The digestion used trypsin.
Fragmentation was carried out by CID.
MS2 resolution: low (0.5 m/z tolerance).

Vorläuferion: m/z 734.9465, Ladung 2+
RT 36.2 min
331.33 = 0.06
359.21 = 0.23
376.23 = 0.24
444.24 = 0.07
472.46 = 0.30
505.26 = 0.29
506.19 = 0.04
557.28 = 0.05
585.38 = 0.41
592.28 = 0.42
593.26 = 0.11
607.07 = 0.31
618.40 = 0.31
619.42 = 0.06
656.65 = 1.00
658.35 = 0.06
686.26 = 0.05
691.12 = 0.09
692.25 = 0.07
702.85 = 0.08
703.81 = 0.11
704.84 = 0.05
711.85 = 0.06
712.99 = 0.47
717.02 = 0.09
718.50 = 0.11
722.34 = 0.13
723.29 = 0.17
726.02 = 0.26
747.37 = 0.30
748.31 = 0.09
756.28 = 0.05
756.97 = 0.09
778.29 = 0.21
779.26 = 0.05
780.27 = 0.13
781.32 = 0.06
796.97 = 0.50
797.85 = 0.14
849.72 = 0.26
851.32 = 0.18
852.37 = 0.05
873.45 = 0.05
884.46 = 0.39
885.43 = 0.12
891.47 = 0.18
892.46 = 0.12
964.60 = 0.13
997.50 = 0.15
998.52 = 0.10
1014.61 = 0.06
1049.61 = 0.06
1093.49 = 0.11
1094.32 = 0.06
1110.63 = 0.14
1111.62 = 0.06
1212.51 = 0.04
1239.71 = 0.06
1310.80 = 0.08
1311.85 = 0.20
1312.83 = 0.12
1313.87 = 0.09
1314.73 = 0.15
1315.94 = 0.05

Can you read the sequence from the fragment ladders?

A neutral mass of 1467.878 Da follows from the precursor at m/z 734.9465 with charge 2+.

y ions read from the C-terminal end; the starting point is water plus a proton (19.018):
y1 376.23: +357.21 = K(+229.16)
y2 505.26: +129.03 = E
y3 618.40: +113.14 = L/I
y4 747.37: +128.97 = E
y5 884.46: +137.09 = H
y6 997.50: +113.04 = L/I
y7 1110.63: +113.13 = L/I
Gap from the last y ion to MH+: 358.26 = E with the terminal +229.16

b fragments, read from the N-terminus, starting with one proton (1.007):
b1 359.21: +358.20 = E with the terminal +229.16
b3 585.38: +226.17 = a mass that would fit E + P, or L/I + L/I
b4 722.34: +136.96 = H
b5 851.32: +128.98 = E
b6 964.60: +113.28 = L/I
b7 1093.49: +128.89 = E
From the last b ion to the whole peptide (MH+ - H2O): 357.39 = K(+229.16)

The match is the peptide [TMT6plex]-EIIHELEK[TMT6plex]. Its calculated mass is 1467.870 Da. Telling L from I takes more than these masses.

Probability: 0.99
Fragment annotation: y1 at 376.23, y2 at 505.26, y3 at 618.40, y4 at 747.37, y5 at 884.46, y6 at 997.50, y7 at 1110.63, b1 at 359.21, b3 at 585.38, b4 at 722.34, b5 at 851.32, b6 at 964.60, b7 at 1093.49, a2 at 444.24, a3 at 557.28, p-H2O++ at 726.02, y2 13C at 506.19, y3 13C at 619.42, y4 13C at 748.31, b5 13C at 852.37, y5 13C at 885.43, y6 13C at 998.52, b7 13C at 1094.32, y7 13C at 1111.62